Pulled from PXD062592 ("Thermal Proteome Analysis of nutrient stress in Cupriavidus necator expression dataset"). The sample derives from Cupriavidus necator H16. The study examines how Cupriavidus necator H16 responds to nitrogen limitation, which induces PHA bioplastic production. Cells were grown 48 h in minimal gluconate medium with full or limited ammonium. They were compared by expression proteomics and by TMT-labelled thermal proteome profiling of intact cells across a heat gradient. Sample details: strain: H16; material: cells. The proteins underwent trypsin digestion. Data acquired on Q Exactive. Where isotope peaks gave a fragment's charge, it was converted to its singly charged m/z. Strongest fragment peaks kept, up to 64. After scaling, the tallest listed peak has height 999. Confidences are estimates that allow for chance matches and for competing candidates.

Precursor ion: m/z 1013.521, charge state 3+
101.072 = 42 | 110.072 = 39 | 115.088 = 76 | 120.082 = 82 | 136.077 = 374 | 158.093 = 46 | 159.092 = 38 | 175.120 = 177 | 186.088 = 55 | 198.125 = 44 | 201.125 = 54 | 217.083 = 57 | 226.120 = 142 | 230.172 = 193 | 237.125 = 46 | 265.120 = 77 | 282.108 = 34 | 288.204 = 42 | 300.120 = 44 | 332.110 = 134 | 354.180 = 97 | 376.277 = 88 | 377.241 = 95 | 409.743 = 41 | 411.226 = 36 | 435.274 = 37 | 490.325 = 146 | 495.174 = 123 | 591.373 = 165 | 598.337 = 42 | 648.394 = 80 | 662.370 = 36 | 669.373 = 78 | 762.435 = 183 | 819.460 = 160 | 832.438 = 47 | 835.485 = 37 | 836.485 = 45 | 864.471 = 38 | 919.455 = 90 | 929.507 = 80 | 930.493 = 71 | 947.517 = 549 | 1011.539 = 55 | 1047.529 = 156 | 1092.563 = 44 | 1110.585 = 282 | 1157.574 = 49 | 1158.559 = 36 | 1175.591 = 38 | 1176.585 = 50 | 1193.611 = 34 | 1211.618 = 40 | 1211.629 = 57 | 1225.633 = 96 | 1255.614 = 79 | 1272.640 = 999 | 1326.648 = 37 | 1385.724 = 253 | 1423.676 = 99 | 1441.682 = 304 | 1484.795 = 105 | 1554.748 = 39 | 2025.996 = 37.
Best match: (tmt)-FLTGNGQYTDDIVLPQQSYAYFLR (high, 99%)
Modifications: a TMT 6/10/11-plex tag on the N-terminus
Formula: C138[13C]4H209N32[15N]O41
Share of listed intensity explained: 86%
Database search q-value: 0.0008
Protein: Aerobic-type carbon monoxide dehydrogenase homolog, large subunit (coxL1, Q0KEI3)
Taxon: Cupriavidus necator
Order taken from the database: Q17-S18
Peak annotations: imm(Q) = 101.072; imm(F) = 120.082; imm(Y) = 136.077; y(1)-NH3+ = 158.093; y(1)+ = 175.120; internal GQ = 186.088; internal PQ-CO = 198.125; internal TD = 217.083; internal PQ = 226.120; cleaved tag = 230.172; internal YT-CO = 237.125; internal YT = 265.120; y(2)+ = 288.204; internal TDD = 332.110; internal PQQ = 354.180; b(1)+ = 377.241; y(3)+ = 435.274; b(2)+ = 490.325; internal YTDD = 495.174; b(3)+ = 591.373; y(4)+ = 598.337; b(4)+ = 648.394; y(5)+ = 669.373; b(5)+ = 762.435; b(6)+ = 819.460; y(6)+ = 832.438; b(7)-H2O+ = 929.507; b(7)-NH3+ = 930.493; b(7)+ = 947.517; y(8)+ = 1047.529; b(8)-H2O+ = 1092.563; b(8)+ = 1110.585; y(9)-H2O+ = 1157.574; y(9)-NH3+ = 1158.559; y(9)+ = 1175.591; y(9)+ iso1 = 1176.585; b(9)-H2O+ = 1193.611; b(9)+ = 1211.629; y(10)-NH3+ = 1255.614; y(10)+ = 1272.640; b(10)+ = 1326.648; y(11)+ = 1385.724; b(11)-H2O+ = 1423.676; b(11)+ = 1441.682; y(12)+ = 1484.795